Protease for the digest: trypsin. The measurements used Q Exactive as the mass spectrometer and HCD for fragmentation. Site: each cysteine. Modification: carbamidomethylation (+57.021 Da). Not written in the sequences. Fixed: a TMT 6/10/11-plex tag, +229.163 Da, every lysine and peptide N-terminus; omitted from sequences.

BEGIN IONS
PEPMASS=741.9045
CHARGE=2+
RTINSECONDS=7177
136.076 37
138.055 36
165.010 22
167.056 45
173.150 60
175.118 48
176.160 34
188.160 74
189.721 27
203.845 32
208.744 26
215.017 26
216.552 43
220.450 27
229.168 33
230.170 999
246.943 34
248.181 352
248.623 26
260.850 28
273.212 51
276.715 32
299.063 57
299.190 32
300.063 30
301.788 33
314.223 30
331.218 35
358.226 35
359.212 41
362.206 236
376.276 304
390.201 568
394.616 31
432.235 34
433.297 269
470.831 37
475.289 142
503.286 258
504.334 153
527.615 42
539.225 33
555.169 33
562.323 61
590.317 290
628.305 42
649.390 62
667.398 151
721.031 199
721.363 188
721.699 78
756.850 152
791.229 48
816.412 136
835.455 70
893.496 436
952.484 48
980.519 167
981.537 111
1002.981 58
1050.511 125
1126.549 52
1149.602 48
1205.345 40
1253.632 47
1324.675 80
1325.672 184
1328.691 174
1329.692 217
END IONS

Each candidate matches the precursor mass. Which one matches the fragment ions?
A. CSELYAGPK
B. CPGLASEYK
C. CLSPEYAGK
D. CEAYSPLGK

Candidate C. Count the b and y ions that match: 2 for A, 2 for B, 11 for C and 4 for D.

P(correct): 0.99
Annotation:
376.276 → y1
433.297 → y2
504.334 → y3
667.398 → y4
893.496 → y6
980.519 → y7
390.201 → b1
503.286 → b2
590.317 → b3
816.412 → b5
1050.511 → b7
649.390 → y4-H2O
362.206 → a1
475.289 → a2
562.323 → a3
136.076 → immonium Y
230.170 → intact tag